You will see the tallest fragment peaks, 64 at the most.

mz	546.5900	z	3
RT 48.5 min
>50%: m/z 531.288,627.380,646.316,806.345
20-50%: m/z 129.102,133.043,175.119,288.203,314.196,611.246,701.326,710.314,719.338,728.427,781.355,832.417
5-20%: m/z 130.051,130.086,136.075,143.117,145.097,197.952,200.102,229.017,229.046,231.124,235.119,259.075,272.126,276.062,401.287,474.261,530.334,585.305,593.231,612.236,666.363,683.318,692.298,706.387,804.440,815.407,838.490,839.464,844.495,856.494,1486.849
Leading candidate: KC[Carbamidomethyl]ELSTLC[Carbamidomethyl]DGGELR
Confidence in the match: 99%
PTMs: carbamidomethylation on C2 and carbamidomethylation on C8 | Mass error: -4.1 ppm | Explained intensity: 42% | Bond coverage: 6 of 13 | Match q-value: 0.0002 | Species: Homo sapiens | Order taken from the database: K1-T6, G10-E12
Fragment ions:
133.043 Imm-C(cam)
175.119 y1
276.062 internal C[Carbamidomethyl]D
288.203 y2
531.288 y5
646.316 y6
701.326 b6-H2O
719.338 b6
806.345 y7
832.417 b7

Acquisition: The sample is from Homo sapiens. Sample details: material: frontal cortex; clinical group: Alzheimer's disease. Proteins were proteolysed with trypsin. Fragmentation by HCD; spectra measured on Orbitrap Eclipse.